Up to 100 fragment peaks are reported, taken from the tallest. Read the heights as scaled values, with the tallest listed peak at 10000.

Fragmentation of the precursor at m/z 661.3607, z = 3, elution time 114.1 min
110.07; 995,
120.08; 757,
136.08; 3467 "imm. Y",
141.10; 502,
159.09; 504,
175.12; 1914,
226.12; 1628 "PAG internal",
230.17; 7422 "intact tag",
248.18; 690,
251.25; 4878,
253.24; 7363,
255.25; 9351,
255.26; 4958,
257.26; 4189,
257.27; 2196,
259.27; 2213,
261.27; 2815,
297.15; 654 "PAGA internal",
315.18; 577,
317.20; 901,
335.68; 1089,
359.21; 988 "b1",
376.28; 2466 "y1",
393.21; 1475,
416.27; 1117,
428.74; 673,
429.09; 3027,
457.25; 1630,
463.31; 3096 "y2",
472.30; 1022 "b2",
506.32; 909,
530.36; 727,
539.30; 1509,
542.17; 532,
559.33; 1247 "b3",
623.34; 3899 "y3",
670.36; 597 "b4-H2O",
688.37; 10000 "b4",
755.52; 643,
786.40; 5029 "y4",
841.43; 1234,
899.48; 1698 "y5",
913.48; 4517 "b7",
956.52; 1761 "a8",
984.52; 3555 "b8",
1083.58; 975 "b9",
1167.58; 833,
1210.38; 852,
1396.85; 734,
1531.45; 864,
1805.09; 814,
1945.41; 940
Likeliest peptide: [TMT6plex]-ELSEPAGAVIYC[Carbamidomethyl]SK[TMT6plex] (confident)
Modified residues: a TMT 6/10/11-plex tag on the N-terminus, carbamidomethylation on C12 and a TMT 6/10/11-plex tag on K14
Molecular formula: C82[13C]8H146N18[15N]2O27S
Calculated mass: 1981.0596 Da
Intensity explained: 46%
From protein: Phosphoribosylformylglycinamidine synthase (A0A3Q2CY86)
Protein positions: 526-539
Measured neutral mass: 1981.060 Da
Order taken from the database: P5-G7

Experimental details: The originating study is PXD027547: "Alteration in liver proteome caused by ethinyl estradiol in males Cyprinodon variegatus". Source organism: Cyprinodon variegatus. Proteolytic enzyme: trypsin. MS used: LTQ Orbitrap Elite.